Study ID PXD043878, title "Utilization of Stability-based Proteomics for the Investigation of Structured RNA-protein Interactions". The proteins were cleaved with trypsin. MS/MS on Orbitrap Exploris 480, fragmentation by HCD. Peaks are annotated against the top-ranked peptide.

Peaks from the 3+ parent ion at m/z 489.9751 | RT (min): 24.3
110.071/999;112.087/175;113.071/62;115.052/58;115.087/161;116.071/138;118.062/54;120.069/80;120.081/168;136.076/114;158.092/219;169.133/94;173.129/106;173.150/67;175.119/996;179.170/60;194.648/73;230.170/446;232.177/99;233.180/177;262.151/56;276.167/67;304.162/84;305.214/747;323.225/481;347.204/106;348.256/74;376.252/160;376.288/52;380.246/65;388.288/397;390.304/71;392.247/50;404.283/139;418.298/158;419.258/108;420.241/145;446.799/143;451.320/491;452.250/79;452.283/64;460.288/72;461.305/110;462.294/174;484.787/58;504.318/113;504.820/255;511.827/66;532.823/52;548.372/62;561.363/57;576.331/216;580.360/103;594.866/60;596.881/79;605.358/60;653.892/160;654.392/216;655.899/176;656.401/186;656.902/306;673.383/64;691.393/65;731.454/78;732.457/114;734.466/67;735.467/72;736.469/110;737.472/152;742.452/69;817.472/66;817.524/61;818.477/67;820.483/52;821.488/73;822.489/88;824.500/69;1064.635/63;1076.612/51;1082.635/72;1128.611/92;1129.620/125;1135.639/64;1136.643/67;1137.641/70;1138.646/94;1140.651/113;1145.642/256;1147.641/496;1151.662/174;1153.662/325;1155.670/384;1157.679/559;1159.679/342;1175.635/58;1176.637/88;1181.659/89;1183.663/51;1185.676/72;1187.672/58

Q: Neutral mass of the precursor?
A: By the relation M = (m/z − 1.00728) × 3, M is 1466.903 Da.

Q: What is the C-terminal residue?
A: Arginine [R].

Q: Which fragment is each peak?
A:
| m/z | ion |
|---|---|
| 175.119 | y1 +R |
| 276.167 | y2 +T |
| 347.204 | y3 +A |
| 460.288 | y4 +I |
| 446.799 | y5++ +K[+304.2071] |
| 1064.635 | y7 +GD |
| 532.823 | y7++ |
| 404.283 | b1 +[+304.2071]-V |
| 461.305 | b2 +G |
| 576.331 | b3 +D |
| 504.820 | b4++ +K[+304.2071] |
| 561.363 | b5++ +I |
| 596.881 | b6++ +A |
| 158.092 | y1-NH3 |
| 376.288 | a1 |
| 734.466 | precursor++ |
| 112.087 | imm R-NH3 |
| 305.214 | intact tag |

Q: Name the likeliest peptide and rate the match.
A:
- [+304.2071]-VGDK[+304.2071]IATR: 99%

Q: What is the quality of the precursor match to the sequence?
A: Taking 489.9761 as the calculated m/z, the error equals -2.1 ppm.

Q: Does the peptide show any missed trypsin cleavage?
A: 1 altogether: after K4.

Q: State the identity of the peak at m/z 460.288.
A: At m/z 460.288: y4, corresponding to the last 4 residues (IATR), charge 1+.

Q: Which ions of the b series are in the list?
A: b1, b2, b3, b4, b5 and b6.